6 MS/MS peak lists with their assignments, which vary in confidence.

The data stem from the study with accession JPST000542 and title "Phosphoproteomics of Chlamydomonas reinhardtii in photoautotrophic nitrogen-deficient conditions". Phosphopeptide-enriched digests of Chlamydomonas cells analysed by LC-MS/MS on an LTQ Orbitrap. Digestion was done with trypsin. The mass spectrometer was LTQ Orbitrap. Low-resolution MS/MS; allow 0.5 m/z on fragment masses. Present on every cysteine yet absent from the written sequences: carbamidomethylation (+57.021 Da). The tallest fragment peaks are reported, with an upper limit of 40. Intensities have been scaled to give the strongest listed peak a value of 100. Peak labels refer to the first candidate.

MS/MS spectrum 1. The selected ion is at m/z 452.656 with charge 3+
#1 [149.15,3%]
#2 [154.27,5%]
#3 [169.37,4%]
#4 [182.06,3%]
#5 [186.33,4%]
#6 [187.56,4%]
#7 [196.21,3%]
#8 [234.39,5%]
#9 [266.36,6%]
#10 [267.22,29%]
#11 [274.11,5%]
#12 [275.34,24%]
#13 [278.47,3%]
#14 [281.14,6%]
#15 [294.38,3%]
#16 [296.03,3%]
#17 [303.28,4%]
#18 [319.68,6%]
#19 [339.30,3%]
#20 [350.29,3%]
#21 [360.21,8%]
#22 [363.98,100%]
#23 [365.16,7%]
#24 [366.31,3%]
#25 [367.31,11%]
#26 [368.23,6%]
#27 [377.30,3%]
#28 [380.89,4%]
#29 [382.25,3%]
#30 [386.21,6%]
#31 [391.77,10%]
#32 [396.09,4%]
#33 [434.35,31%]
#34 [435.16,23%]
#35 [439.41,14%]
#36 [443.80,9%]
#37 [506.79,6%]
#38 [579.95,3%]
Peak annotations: nothing assigned
Putative peptide: unassigned

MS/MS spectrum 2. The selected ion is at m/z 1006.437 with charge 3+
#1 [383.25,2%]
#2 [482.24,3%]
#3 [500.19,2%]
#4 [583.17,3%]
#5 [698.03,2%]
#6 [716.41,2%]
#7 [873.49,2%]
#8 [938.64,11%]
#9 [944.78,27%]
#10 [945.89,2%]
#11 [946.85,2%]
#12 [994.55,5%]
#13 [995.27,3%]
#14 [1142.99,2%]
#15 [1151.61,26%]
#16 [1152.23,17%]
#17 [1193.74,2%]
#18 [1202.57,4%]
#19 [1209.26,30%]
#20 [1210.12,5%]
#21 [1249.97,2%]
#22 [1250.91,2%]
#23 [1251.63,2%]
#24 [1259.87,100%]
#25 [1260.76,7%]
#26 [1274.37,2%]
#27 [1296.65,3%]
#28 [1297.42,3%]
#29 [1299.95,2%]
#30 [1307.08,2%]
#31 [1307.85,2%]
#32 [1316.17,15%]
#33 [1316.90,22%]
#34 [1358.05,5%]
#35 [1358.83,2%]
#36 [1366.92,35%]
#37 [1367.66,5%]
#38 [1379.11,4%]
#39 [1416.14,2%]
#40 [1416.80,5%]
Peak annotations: nothing assigned
Putative peptide: unknown

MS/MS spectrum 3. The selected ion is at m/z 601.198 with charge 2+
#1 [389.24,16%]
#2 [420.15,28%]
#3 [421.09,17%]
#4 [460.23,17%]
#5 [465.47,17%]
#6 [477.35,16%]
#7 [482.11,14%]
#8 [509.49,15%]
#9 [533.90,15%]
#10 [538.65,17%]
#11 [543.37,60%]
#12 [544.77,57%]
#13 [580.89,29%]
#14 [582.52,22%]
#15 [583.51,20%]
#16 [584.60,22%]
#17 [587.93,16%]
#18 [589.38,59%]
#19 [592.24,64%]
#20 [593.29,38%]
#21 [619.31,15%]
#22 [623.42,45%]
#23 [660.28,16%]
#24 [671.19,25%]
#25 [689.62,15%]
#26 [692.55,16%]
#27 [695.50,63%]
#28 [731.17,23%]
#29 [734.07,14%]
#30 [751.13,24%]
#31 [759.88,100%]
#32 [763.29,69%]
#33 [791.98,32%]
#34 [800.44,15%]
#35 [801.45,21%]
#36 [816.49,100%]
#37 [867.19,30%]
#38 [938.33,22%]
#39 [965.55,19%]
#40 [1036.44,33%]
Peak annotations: nothing assigned
Putative peptide: unassigned

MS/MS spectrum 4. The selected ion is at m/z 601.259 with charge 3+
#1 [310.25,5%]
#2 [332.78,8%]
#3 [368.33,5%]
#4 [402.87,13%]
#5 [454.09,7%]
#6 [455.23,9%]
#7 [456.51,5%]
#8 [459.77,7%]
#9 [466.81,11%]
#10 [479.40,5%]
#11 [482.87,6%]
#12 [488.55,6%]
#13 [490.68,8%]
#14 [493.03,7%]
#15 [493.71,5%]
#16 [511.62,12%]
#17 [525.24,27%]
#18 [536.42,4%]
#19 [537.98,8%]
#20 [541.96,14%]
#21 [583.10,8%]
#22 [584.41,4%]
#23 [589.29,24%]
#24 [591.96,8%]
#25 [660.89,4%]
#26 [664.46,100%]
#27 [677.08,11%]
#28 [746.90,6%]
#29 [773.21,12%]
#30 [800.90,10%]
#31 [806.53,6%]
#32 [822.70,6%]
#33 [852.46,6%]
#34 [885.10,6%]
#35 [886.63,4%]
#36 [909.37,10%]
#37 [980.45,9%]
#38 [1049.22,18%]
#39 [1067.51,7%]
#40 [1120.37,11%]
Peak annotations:
310.25,y_2 +YK
664.46,y_6
332.78,y_6++
368.33,y_7++ +A
822.70,y_8 +S
852.46,b_9
909.37,b_10 +G
455.23,b_10++
980.45,b_11 +A
490.68,b_11++
1067.51,b_12 +S
746.90,b_17++
466.81,y_10-H2O++
525.24,b_12-H2O++
1120.37,b_13-H2O
773.21,y_16-H2O++ or y_16-NH3++
Putative peptide: APAS(ph)SGDGEGASAPSAVYK
Confidence: 45%
Close rivals: APASS(ph)GDGEGASAPSAVYK (40%)
The site of the modification is ambiguous.

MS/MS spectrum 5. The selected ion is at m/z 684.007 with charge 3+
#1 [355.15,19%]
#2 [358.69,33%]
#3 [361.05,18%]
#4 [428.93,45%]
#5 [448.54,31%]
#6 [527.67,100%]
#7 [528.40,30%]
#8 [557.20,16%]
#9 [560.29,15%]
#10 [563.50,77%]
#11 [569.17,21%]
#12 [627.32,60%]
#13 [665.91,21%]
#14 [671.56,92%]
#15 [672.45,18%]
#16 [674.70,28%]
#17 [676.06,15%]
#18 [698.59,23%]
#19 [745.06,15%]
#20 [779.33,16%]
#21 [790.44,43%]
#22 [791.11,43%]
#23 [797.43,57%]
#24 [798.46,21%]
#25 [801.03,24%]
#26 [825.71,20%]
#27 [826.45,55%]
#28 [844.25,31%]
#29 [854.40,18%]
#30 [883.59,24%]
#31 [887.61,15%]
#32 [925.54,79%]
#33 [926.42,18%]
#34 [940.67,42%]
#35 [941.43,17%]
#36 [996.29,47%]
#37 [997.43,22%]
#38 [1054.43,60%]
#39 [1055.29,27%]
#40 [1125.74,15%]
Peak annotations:
1054.43,y_10
527.67,y_10++
1125.74,y_11 +A
563.50,y_11++
627.32,y_13++ +GA
791.11,y_16++ +DLV
826.45,y_17++ +A
940.67,y_19++ +DL
698.59,b_7
797.43,b_8 +V
854.40,b_9 +G
925.54,b_10 +A
825.71,b_18++
779.33,b_8-H2O
557.20,a_6
798.46,b_8 isotope
926.42,b_10 isotope
1055.29,y_10 isotope
Putative peptide: AVDLADLVGAAPAELTAAS(ph)SK
Confidence: 35%
Close rivals: AVDLADLVGAAPAELTAASS(ph)K (30%); AVDLADLVGAAPAELT(ph)AASSK (25%)
The site of the modification is ambiguous.

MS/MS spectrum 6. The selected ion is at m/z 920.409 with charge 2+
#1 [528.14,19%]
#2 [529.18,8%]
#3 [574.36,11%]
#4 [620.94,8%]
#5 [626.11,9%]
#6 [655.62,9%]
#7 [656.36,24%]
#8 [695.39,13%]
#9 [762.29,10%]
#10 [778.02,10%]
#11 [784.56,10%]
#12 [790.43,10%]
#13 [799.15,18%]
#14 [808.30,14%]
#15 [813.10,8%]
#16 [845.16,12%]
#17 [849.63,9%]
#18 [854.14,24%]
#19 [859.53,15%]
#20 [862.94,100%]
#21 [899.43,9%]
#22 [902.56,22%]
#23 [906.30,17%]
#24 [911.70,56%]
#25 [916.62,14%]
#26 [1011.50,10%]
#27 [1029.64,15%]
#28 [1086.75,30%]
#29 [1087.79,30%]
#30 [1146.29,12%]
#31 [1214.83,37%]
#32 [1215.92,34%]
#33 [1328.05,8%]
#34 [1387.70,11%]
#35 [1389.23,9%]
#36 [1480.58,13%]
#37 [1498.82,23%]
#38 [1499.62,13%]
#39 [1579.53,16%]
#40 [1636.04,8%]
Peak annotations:
859.53,y_9
916.62,y_10 +G
1029.64,y_11 +L
1086.75,y_12 +G
1214.83,y_14 +GA
656.36,b_8-H3PO4
1498.82,b_18-H3PO4
911.70,precursor-H2O++
1215.92,y_14 isotope
Putative peptide: AS(ph)QSGDGAGLGPSSSSGLPK
Confidence: 45%
Close rivals: ASQS(ph)GDGAGLGPSSSSGLPK (45%)
The site of the modification is ambiguous.